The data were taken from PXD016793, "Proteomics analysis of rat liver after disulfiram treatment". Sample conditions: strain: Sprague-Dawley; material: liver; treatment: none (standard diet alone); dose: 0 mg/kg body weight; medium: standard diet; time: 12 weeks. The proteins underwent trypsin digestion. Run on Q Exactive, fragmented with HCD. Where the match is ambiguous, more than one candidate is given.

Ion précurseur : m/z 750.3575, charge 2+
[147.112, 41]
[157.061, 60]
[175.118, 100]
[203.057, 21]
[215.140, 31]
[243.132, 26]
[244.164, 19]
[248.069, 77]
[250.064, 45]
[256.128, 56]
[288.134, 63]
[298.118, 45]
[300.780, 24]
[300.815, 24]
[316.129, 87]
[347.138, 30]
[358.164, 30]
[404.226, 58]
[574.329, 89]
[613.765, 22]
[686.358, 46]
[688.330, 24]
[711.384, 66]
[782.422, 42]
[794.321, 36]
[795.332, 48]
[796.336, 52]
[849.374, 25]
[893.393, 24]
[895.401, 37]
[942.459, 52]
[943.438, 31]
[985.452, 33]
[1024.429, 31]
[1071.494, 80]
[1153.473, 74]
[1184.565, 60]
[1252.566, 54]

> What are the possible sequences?
EWIEC[+57.0215]AHGIGATR (prob. 99%)

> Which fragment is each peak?
y1	175.118
int(IE-CO)	215.140
int(IE)	243.132
a2	288.134
b2-H2O	298.118
b2	316.129
y4	404.226
y6	574.329
y7	711.384
y8	782.422
y9	942.459
y10	1071.494
y11	1184.565

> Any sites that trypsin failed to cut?
Zero.

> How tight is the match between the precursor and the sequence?
Expected m/z 750.3566; deviation +1.2 ppm.